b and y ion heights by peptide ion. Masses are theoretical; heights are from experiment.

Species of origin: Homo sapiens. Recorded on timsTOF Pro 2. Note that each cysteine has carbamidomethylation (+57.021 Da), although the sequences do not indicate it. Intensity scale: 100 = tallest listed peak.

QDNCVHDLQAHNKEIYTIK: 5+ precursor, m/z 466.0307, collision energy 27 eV
361.2445[88] (y3+)
524.3079[52] (y4+)
555.7353[100] (b9++)
573.3193[23] (y9++)
608.8379[74] (y10++)
637.3920[56] (y5+)
766.4345[66] (y6+)
786.9227[81] (y13++)
845.3735[94] (b14++)
982.4047[39] (b8+)
1008.5724[26] (y8+)

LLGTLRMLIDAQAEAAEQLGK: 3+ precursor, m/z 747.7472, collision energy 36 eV
204.1343[26] (y2+)
227.1754[18] (b2+)
284.1969[31] (b3+)
317.2183[55] (y3+)
385.2445[46] (b4+)
423.2218[52] (y8++)
445.2769[27] (y4+)
449.7808[35] (b8++)
458.7404[52] (y9++)
498.3286[33] (b5+)
506.3228[55] (b9++)
522.7697[48] (y10++)
558.2882[32] (y11++)
563.8363[42] (b10++)
574.3195[37] (y5+)
599.3549[47] (b11++)
645.3566[64] (y6+)
654.4297[56] (b6+)
663.3841[34] (b12++)
672.3437[39] (y13++)
698.9027[54] (b13++)
716.3937[58] (y7+)
763.4240[44] (b14++)
785.4702[28] (b7+)
794.4060[39] (y15++)
845.4363[79] (y8+)
872.4565[46] (y16++)
898.5543[55] (b8+)
898.9824[50] (b17++)
916.4734[100] (y9+)
928.9986[29] (y17++)
963.0117[30] (b18++)
979.5224[20] (y18++)
1008.0331[93] (y19++)
1011.6383[42] (b9+)
1019.5537[19] (b19++)
1044.5320[26] (y10+)
1048.0645[44] (b20++)
1064.5752[30] (y20++)
1115.5691[24] (y11+)
1126.6653[24] (b10+)
1197.7024[51] (b11+)
1230.5961[19] (y12+)
1325.7610[7] (b12+)
1343.6802[4] (y13+)

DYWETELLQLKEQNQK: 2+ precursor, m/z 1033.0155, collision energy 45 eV
389.2143[100] (y3+)
465.1768[65] (b3+)
517.2729[23] (y4+)
646.3155[78] (y5+)
695.2672[47] (b5+)
774.4105[53] (y6+)
887.4945[39] (y7+)
937.3938[48] (b7+)
1015.5531[76] (y8+)
1050.4779[52] (b8+)
1128.6372[36] (y9+)
1178.5364[61] (b9+)
1241.7212[33] (y10+)
1471.8115[25] (y12+)

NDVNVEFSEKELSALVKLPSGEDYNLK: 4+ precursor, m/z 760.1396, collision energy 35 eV
230.0771[98] (b2+)
329.1456[46] (b3+)
374.2398[35] (y3+)
443.1885[66] (b4+)
463.2167[52] (y8++)
511.7431[62] (y9++)
537.3031[36] (y4+)
542.2569[41] (b5+)
568.2852[71] (y10++)
632.3326[89] (y11++)
646.2937[55] (b11++)
652.3301[25] (y5+)
681.8668[59] (y12++)
738.4089[42] (y13++)
773.9274[55] (y14++)
817.4434[49] (y15++)
818.3679[35] (b7+)
838.3941[37] (y7+)
838.4123[58] (b15++)
905.4000[23] (b8+)
925.4261[20] (y8+)
938.5068[32] (y17++)
1002.5543[30] (y18++)
1008.5360[100] (b18++)
1022.4789[45] (y9+)
1110.5916[51] (y20++)
1135.5630[36] (y10+)
1263.6580[25] (y11+)
1298.1813[30] (y23++)
1475.8104[25] (y13+)

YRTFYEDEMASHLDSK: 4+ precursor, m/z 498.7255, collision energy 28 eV
343.6770[93] (y6++)
366.1792[35] (b5++)
421.2194[50] (b3+)
509.2371[68] (y9++)
566.7506[100] (y10++)
568.2878[72] (b4+)
599.3148[40] (y5+)
631.2719[71] (y11++)
686.3468[77] (y6+)
731.3511[84] (b5+)
757.3839[84] (y7+)
765.8195[6] (b12++)
860.3937[45] (b6+)
888.4244[50] (y8+)
975.4207[55] (b7+)
1104.4633[18] (b8+)

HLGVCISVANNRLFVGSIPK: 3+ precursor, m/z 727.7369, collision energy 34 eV
244.1656[86] (y2+)
251.1503[68] (b2+)
357.2496[49] (y3+)
384.1971[100] (b7++)
407.2401[53] (b4+)
567.2708[72] (b5+)
658.3777[59] (y12++)
661.3433[52] (b12++)
751.4279[76] (y14++)
791.4196[84] (b14++)
840.9538[36] (b15++)
887.9853[79] (y16++)
912.9805[84] (b17++)
937.5195[68] (y17++)
966.0302[43] (y18++)
969.5225[66] (b18++)
1501.8485[38] (y14+)

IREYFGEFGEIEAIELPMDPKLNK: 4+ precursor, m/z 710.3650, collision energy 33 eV
261.1557[39] (y2+)
355.1870[46] (b5++)
471.7575[45] (y8++)
502.3347[38] (y4+)
521.7533[29] (b8++)
528.2995[28] (y9++)
550.2640[46] (b9++)
562.2984[10] (b4+)
599.3875[56] (y5+)
614.7853[40] (b10++)
649.3629[34] (y11++)
671.3273[48] (b11++)
684.8814[79] (y12++)
709.3668[52] (b5+)
714.4145[51] (y6+)
735.8486[37] (b12++)
749.4027[100] (y13++)
766.3882[13] (b6+)
771.3672[48] (b13++)
805.9448[50] (y14++)
845.4550[13] (y7+)
870.4661[29] (y15++)
895.4308[37] (b7+)
898.9767[62] (y16++)
942.5077[80] (y8+)
948.9725[23] (b16++)
972.5110[31] (y17++)
1042.4993[24] (b8+)
1055.5918[37] (y9+)
1065.5430[26] (y19++)
1099.5208[32] (b9+)
1184.6344[4] (y10+)
1228.5634[67] (b10+)

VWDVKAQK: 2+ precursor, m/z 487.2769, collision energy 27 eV
346.2085[73] (y3+)
474.3035[95] (y4+)
573.3719[70] (y5+)
688.3988[58] (y6+)
699.3824[100] (b6+)
874.4781[53] (y7+)

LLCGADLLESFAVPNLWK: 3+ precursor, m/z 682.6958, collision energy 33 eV
333.1921[46] (y2+)
446.2762[75] (y3+)
630.2916[55] (b6+)
657.3719[78] (y5+)
743.3756[66] (b7+)
756.4403[38] (y6+)
827.4774[87] (y7+)
830.4407[48] (y15++)
856.4597[100] (b8+)
974.5458[56] (y8+)
1061.5779[38] (y9+)
1072.5343[42] (b10+)
1190.6205[6] (y10+)
1290.6399[60] (b12+)

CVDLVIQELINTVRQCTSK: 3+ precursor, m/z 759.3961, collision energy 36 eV
260.1064[20] (b2+)
375.1333[100] (b3+)
488.2173[62] (b4+)
495.2232[33] (y4+)
587.2858[25] (b5+)
603.8166[27] (y10++)
623.2817[12] (y5+)
660.3586[18] (y11++)
700.3698[13] (b6+)
724.8799[38] (y12++)
779.3829[35] (y6+)
788.9092[28] (y13++)
827.4532[31] (b14++)
828.4284[21] (b7+)
845.4512[91] (y14++)
878.4512[25] (y7+)
894.9855[49] (y15++)
951.5275[32] (y16++)
957.4710[19] (b8+)
979.4990[11] (y8+)
1009.0410[80] (y17++)
1058.5752[29] (y18++)
1065.5377[23] (b18++)
1070.5551[10] (b9+)
1093.5419[21] (y9+)
1206.6260[19] (y10+)
1576.8112[18] (y13+)

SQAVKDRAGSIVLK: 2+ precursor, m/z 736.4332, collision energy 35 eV
629.3253[14] (b6+)
785.4265[55] (b7+)
843.5411[100] (y8+)
1000.5170[38] (b10+)
1113.6011[37] (b11+)
1212.6696[25] (b12+)
1325.7535[45] (b13+)

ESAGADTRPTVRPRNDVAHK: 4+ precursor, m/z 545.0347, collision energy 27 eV
342.1772[42] (y6++)
531.2045[59] (b6+)
569.3042[100] (y5+)
683.3471[43] (y6+)
839.4482[52] (y7+)

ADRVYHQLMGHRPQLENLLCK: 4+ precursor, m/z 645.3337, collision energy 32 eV
371.6852[100] (b6++)
435.7145[82] (b7++)
492.2565[43] (b8++)
533.3116[38] (y4+)
586.2875[58] (b10++)
605.3042[64] (b5+)
647.3545[23] (y5+)
732.8906[58] (y12++)
742.3631[36] (b6+)
798.4109[49] (y13++)
854.9529[12] (y14++)
870.4217[38] (b7+)
889.4811[46] (y7+)